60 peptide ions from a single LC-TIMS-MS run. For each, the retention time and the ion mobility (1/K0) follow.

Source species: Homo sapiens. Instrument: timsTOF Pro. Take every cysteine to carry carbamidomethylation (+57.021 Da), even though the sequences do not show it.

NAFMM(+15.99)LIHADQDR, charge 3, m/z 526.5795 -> 1/K0 0.833, RT 57.1 min
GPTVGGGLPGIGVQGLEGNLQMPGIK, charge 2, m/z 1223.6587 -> 1/K0 1.304, RT 89.6 min
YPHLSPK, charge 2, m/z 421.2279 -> 1/K0 0.796, RT 21.4 min
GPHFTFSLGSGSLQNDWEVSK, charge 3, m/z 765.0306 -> 1/K0 0.925, RT 74.0 min
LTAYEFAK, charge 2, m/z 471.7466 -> 1/K0 0.841, RT 40.5 min
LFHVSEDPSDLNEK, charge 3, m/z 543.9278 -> 1/K0 0.786, RT 44.9 min
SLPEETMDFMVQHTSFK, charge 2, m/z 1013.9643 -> 1/K0 1.247, RT 76.4 min
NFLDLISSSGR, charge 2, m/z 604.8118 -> 1/K0 0.906, RT 74.9 min
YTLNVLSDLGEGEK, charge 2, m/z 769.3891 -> 1/K0 1.045, RT 72.4 min
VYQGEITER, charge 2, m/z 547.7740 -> 1/K0 0.887, RT 25.8 min
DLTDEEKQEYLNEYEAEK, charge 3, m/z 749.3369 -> 1/K0 0.897, RT 51.6 min
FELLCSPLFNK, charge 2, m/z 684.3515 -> 1/K0 0.976, RT 81.5 min
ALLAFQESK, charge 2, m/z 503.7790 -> 1/K0 0.864, RT 46.5 min
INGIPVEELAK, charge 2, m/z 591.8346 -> 1/K0 0.906, RT 56.3 min
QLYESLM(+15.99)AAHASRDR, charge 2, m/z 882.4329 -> 1/K0 1.089, RT 39.2 min
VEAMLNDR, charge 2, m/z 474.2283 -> 1/K0 0.815, RT 27.6 min
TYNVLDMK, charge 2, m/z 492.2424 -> 1/K0 0.841, RT 46.7 min
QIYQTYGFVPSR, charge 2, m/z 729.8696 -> 1/K0 1.002, RT 54.7 min
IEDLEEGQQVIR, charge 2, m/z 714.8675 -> 1/K0 0.987, RT 46.4 min
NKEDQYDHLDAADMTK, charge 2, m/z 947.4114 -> 1/K0 1.097, RT 33.9 min
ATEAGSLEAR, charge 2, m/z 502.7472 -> 1/K0 0.835, RT 19.5 min
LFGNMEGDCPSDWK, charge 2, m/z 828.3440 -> 1/K0 1.049, RT 59.7 min
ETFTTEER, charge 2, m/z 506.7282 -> 1/K0 0.830, RT 22.0 min
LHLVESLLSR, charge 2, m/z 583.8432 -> 1/K0 0.935, RT 56.3 min
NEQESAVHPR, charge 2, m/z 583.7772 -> 1/K0 0.867, RT 3.6 min
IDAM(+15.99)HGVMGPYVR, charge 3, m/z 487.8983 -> 1/K0 0.802, RT 41.1 min
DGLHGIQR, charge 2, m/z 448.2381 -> 1/K0 0.785, RT 18.7 min
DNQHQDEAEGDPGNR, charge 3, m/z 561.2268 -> 1/K0 0.804, RT 12.4 min
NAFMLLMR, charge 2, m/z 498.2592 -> 1/K0 0.840, RT 70.2 min
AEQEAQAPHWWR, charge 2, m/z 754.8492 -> 1/K0 1.012, RT 40.5 min
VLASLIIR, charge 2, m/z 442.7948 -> 1/K0 0.816, RT 57.7 min
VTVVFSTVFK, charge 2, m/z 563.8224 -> 1/K0 0.886, RT 69.3 min
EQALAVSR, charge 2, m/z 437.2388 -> 1/K0 0.797, RT 22.8 min
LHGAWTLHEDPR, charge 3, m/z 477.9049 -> 1/K0 0.842, RT 31.4 min
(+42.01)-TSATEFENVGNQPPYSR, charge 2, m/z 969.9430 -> 1/K0 1.172, RT 59.4 min
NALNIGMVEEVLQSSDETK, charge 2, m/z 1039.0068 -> 1/K0 1.182, RT 88.2 min
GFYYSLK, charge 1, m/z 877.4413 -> 1/K0 1.212, RT 45.9 min
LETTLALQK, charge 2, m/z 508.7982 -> 1/K0 0.855, RT 41.1 min
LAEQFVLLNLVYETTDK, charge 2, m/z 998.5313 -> 1/K0 1.185, RT 102.9 min
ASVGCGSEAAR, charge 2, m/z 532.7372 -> 1/K0 0.846, RT 12.5 min
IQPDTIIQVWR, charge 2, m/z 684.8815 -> 1/K0 0.962, RT 73.5 min
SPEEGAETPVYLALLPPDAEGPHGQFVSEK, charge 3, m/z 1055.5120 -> 1/K0 1.049, RT 81.3 min
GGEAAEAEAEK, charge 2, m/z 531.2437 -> 1/K0 0.850, RT 12.9 min
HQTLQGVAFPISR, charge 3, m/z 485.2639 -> 1/K0 0.826, RT 50.1 min
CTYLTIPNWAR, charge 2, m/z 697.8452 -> 1/K0 0.955, RT 70.3 min
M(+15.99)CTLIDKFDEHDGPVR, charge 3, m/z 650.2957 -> 1/K0 0.887, RT 46.7 min
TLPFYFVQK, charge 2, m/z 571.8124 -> 1/K0 0.897, RT 68.7 min
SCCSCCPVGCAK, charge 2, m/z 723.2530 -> 1/K0 0.959, RT 19.0 min
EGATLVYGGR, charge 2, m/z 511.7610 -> 1/K0 0.852, RT 32.7 min
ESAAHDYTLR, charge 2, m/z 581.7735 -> 1/K0 0.902, RT 21.3 min
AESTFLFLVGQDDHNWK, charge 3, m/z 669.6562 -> 1/K0 0.907, RT 76.3 min
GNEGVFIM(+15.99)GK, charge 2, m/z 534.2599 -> 1/K0 0.852, RT 33.9 min
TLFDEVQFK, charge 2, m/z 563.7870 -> 1/K0 0.888, RT 66.0 min
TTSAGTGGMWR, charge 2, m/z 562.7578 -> 1/K0 0.876, RT 29.4 min
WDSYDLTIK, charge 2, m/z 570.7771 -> 1/K0 0.887, RT 57.1 min
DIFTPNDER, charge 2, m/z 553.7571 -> 1/K0 0.867, RT 40.6 min
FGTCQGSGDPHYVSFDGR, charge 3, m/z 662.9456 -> 1/K0 0.887, RT 44.1 min
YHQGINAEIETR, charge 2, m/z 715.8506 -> 1/K0 0.988, RT 29.3 min
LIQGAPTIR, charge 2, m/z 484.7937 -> 1/K0 0.824, RT 37.9 min
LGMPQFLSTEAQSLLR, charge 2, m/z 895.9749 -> 1/K0 1.119, RT 95.7 min